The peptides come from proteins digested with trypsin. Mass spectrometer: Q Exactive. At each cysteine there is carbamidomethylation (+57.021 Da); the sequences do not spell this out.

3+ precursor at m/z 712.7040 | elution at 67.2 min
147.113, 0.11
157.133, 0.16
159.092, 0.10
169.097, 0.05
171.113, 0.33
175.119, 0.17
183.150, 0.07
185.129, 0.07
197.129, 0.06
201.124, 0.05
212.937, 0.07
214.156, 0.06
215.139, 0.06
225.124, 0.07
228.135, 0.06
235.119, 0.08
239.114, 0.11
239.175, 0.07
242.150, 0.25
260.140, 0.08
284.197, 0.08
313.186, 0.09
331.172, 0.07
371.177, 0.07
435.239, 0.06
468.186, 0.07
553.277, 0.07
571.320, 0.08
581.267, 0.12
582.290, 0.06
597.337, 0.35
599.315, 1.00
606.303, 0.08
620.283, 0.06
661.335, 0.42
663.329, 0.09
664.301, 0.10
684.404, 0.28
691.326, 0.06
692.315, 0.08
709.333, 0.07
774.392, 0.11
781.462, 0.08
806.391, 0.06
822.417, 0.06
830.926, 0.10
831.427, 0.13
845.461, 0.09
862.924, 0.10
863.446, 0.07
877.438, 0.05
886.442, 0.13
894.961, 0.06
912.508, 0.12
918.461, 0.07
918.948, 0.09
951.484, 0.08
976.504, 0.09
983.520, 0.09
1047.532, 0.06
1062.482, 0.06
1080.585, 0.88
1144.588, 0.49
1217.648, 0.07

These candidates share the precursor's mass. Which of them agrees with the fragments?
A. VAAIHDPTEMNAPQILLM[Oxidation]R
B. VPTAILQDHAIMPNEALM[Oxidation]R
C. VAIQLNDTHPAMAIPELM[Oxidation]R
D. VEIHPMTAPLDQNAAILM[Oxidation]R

Answer: C (VAIQLNDTHPAMAIPELM[Oxidation]R). Looking at matched b and y ions, we get 4 for A, 3 for B, 12 for C and 4 for D.

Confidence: 99%
Interpreted peaks: 1080.585 (y10-CH4SO); 1144.588 (y10); 661.335 (y5); 597.337 (y5-CH4SO); 171.113 (b2); 175.119 (y1); 831.427 (y15-CH4SO++ isotope); 774.392 (y14-CH4SO++); 862.924 (y15++); 830.926 (y15-CH4SO++); 845.461 (y7); 976.504 (y8); 313.186 (internal AIQ); 284.197 (b3); 781.462 (y7-CH4SO); 331.172 (y5++); 468.186 (internal NDTH); 1217.648 (y11-CH4SO); 371.177 (internal PAMA); 806.391 (y14++); 435.239 (y3); 1047.532 (y9)